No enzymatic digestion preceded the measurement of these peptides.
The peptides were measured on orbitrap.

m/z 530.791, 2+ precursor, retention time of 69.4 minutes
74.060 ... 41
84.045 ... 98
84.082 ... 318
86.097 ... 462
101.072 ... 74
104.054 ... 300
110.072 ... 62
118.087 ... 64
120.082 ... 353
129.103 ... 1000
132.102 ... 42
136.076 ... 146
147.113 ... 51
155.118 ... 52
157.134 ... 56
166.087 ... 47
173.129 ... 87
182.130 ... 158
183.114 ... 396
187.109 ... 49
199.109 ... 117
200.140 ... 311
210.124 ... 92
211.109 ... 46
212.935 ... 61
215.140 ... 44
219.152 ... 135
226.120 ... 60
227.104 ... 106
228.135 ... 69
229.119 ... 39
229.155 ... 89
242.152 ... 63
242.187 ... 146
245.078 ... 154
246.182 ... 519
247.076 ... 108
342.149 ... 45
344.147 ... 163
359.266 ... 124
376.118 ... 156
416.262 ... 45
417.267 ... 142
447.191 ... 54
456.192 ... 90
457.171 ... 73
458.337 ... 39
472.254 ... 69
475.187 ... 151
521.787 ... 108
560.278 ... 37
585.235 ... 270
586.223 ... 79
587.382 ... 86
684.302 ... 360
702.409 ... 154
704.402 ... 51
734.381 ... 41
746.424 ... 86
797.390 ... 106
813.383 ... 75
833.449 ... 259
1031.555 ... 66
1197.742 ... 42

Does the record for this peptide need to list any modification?
None to report.

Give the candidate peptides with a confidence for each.
QVMDEVIKV
Certainty: 99%

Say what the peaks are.
84.045 (immonium E-H2O), 84.082 (immonium K-NH3), 86.097 (immonium L/I), 101.072 (a1), 104.054 (immonium M), 118.087 (y1), 200.140 (a2), 210.124 (b2-H2O), 211.109 (b2-NH3), 228.135 (b2), 229.119 (int(EV)), 229.155 (y2-NH3), 242.187 (int(IK)), 245.078 (int(DE)), 246.182 (y2), 247.076 (int(MD)), 342.149 (b3-NH3), 344.147 (int(DEV)), 359.266 (y3), 376.118 (int(MDE)), 456.192 (b4-H2O), 457.171 (b4-NH3), 458.337 (y4), 472.254 (b8^2), 475.187 (int(VMDE)), 521.787 (prec-H2O^2), 585.235 (b5-H2O), 586.223 (b5-NH3), 587.382 (y5), 684.302 (b6-H2O), 702.409 (y6), 797.390 (b7-H2O), 833.449 (y7)

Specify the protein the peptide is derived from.
Mitochondrial calcium uniporter regulator 1 (MCUR1, Q96AQ8), residues 259 to 267.

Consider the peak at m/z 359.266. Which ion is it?
Ion: y3. m/z: 359.266. Corresponds to the last 3 residues (IKV), charge 1+.